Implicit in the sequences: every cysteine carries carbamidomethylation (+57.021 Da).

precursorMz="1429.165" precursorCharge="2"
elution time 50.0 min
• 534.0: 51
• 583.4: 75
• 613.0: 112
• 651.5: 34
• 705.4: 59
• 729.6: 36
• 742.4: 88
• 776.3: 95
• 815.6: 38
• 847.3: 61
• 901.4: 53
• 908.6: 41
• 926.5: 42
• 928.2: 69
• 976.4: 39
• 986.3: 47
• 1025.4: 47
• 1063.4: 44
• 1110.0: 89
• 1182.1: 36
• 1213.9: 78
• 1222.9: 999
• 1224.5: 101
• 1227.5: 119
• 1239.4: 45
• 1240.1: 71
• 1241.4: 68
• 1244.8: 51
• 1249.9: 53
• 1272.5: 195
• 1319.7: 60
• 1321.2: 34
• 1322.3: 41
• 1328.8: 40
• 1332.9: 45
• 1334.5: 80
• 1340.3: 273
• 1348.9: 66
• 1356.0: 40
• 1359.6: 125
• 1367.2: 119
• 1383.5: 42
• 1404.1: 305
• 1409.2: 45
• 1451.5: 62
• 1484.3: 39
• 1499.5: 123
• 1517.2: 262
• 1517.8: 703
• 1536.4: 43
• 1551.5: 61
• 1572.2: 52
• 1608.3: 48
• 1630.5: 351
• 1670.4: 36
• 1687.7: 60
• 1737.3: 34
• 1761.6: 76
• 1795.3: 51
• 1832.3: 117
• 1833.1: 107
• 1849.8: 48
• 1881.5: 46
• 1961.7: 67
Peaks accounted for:
1222.9  y23++
1517.8  y15
1630.5  y16
1340.3  b12
1272.5  y24++
1499.5  y15-H2O
1227.5  b11
1833.1  y18
776.3  y8
1110.0  y21++
1961.7  y19
847.3  y9
705.4  y7
1025.4  b9
1063.4  y11
976.4  y10
Possible peptides:
1. AELVPEQEEAMLPVEESEAAGDGVETK (very strong)
Intensity explained: 51%
Bonds covered: 12 of 26
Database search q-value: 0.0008
From protein: Nuclear autoantigenic sperm protein (Nasp, Q99MD9)
Protein's organism: Mus musculus
Stretches of unproven order: A1-L3, P5-E6, Q7-E8, A10-M11, P13-E16, G21-K27

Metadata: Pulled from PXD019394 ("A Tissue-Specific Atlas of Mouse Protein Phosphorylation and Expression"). Organism of origin: Mus musculus. The proteins underwent trypsin digestion. Acquired on LTQ Orbitrap with CID. Fragment m/z values are accurate only to about 0.5.